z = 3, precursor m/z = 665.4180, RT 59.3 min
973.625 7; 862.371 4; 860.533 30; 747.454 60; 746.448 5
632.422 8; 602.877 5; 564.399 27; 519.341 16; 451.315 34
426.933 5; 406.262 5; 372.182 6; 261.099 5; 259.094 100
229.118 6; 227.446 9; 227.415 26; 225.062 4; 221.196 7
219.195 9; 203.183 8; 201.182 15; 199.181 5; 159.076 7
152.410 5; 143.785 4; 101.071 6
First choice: [iTRAQ8plex]-TLLDLLADGTILK[iTRAQ8plex] - 0.99
Modified residues: an iTRAQ 8-plex tag on the N-terminus and an iTRAQ 8-plex tag on K13; Molecular formula: C77[13C]14H160N20[15N]2O26; Theoretical neutral mass: 1993.2285 Da; Mass error: +1.9 ppm; Bonds covered: 8 of 12; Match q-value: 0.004; Measured neutral mass: 1993.232 Da; Residues whose order the peaks leave open: A7-I11
Marked peaks: 159.076 (GT internal); 229.118 (LD internal); 406.262 (b1); 451.315 (y1); 519.341 (b2); 564.399 (y2); 632.422 (b3); 747.454 (b4); 860.533 (b5); 973.625 (b6)

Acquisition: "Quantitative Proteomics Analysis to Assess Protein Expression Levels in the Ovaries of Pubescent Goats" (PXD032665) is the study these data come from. In terms of species, the sample is from Capra hircus. Conditions of this sample: strain: Anhui white goat; material: ovary; itraq mix: prepubertal and pubertal ovaries. Proteins were proteolysed with trypsin. Acquisition was done on Q Exactive HF.